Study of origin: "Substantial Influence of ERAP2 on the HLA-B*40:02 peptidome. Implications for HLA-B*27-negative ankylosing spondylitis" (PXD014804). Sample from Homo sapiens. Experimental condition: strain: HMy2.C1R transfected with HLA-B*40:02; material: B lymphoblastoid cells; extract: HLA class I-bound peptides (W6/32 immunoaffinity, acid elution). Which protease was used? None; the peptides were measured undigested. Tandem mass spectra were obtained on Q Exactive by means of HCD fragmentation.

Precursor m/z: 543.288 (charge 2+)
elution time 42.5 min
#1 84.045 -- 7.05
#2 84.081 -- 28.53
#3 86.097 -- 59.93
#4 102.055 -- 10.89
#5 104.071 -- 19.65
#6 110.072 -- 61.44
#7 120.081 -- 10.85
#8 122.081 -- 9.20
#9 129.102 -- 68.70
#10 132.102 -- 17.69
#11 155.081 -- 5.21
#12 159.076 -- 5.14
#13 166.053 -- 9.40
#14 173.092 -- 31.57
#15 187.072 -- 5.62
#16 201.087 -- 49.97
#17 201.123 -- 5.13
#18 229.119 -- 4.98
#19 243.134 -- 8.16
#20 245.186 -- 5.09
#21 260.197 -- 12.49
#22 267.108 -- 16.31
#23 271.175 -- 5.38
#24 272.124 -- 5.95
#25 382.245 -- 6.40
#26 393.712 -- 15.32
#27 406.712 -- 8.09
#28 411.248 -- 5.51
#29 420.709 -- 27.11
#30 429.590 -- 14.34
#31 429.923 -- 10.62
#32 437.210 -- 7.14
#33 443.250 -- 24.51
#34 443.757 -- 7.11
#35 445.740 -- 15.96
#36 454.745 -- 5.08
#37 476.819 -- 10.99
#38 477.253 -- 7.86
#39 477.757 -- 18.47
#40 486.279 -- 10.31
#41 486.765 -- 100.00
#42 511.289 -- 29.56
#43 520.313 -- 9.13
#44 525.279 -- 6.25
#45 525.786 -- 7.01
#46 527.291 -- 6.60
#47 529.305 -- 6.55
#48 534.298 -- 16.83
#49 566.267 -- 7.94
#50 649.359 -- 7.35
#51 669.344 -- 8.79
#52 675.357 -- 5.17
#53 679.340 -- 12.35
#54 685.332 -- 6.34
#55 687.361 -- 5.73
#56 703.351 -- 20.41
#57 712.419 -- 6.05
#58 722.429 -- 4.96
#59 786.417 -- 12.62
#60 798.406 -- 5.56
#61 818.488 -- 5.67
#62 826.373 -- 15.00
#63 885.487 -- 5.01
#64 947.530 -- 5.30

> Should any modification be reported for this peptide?
Yes, the following: oxidation on M7.

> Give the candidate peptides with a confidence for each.
AEVHELM[Oxidation]KL 99%

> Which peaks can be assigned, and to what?
ion	m/z
immonium E-H2O	84.045
immonium K-NH3	84.081
immonium L/I	86.097
immonium E	102.055
immonium H	110.072
y1+	132.102
a2+	173.092
b2+	201.087
y2+	260.197
y6++	393.712
y7-CH4SO++	411.248
b4+	437.210
y7++	443.250
parent-CH4SO++	511.289
y4+	520.313
y5+	649.359
b6+	679.340
y6+	786.417
b7+	826.373
y7+	885.487

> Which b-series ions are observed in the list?
b2, b4, b6 and b7.

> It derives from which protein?
Tyrosine-protein kinase JAK3 (JAK3, P52333), residues 1068 to 1076.

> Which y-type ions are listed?
y1, y2, y4, y5, y6 and y7.

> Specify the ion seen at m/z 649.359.
It is y5+ at m/z 649.359: the last 5 residues (ELMKL), charge 1+.